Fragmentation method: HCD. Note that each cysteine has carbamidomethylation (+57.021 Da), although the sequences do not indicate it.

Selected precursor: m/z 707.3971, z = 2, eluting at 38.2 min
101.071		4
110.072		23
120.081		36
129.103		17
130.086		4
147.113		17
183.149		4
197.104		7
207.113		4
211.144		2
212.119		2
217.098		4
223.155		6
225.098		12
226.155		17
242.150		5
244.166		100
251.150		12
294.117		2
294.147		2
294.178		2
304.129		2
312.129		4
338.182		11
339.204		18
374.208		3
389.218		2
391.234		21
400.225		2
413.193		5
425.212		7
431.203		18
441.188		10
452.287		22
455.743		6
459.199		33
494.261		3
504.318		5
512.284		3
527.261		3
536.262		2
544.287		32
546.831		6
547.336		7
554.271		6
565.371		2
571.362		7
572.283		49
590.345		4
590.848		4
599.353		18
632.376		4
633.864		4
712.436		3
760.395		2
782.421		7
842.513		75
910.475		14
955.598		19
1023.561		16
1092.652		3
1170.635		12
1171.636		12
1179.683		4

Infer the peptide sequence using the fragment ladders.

Precursor: m/z 707.3971; charge: 2+; neutral mass: 1412.780 Da.

The y ladder begins at 19.018 (water plus a proton) and is read from the C-terminus:
y1 147.113: +128.095 = K
y2 244.166: +97.053 = P
y3 391.234: +147.068 = F
y4 504.318: +113.084 = L/I
y5 632.376: +128.058 = Q
y7 842.513: +210.137 = a gap, perhaps L/I + P
y8 955.598: +113.085 = L/I
y9 1092.652: +137.054 = H
y10 1179.683: +87.031 = S
Taking the last y ion from MH+ leaves 234.10 = a gap, perhaps A + Y, or F + S, or H + P

Here is the b series, read from the N-terminus and starting from a proton (1.007):
b(n) 459.199: +458.192 = an unread stretch
b(n) 572.283: +113.084 = L/I
b(n) 782.421: +210.138 = a gap, perhaps L/I + P
b(n) 910.475: +128.054 = Q
b(n) 1023.561: +113.086 = L/I
b(n) 1170.635: +147.074 = F
From the last b ion up to MH+ less water: 225.14 = a gap, perhaps K + P

These singly charged ions give only part of the sequence: [234.10 Da]SHL[210.138 Da]QLFPK. Any L could be I.

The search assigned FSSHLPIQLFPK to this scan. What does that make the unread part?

Gap 234.10 -> FS (234.100)
Gap 210.138 -> PI (210.137)
The whole peptide comes to 1412.782 Da, against 1412.780 measured.

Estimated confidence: 99%
Assigned peaks:
  147.11 y(1)
  244.17 y(2)
  391.23 y(3)
  504.32 y(4)
  632.38 y(5)
  842.51 y(7)
  955.60 y(8)
  1092.65 y(9)
  546.83 y(9)^2
  1179.68 y(10)
  590.35 y(10)^2
  633.86 y(11)^2
  459.20 b(4)
  572.28 b(5)
  782.42 b(7)
  910.48 b(8)
  455.74 b(8)^2
  1023.56 b(9)
  512.28 b(9)^2
  1170.64 b(10)
  129.10 y(1)-H2O
  130.09 y(1)-NH3
  226.16 y(2)-H2O
  374.21 y(3)-NH3
  217.10 b(2)-H2O
  304.13 b(3)-H2O
  441.19 b(4)-H2O
  554.27 b(5)-H2O
  207.11 a(2)
  294.15 a(3)
  431.20 a(4)
  544.29 a(5)
  183.15 internal LP-CO
  197.10 internal SH-CO
  211.14 internal LP
  223.16 internal HL-CO
  225.10 internal SH
  242.15 internal IQ
  251.15 internal HL
  312.13 internal SSH
  338.18 internal SHL
  339.20 internal PIQ
  389.22 internal QLF
  425.21 internal SSHL
  452.29 internal LPIQ
  599.35 internal PIQLF
  101.07 immonium Q
  110.07 immonium H
  120.08 immonium F
  547.34 y(9)^2 isotope
  590.85 y(10)^2 isotope
  1171.64 b(10) isotope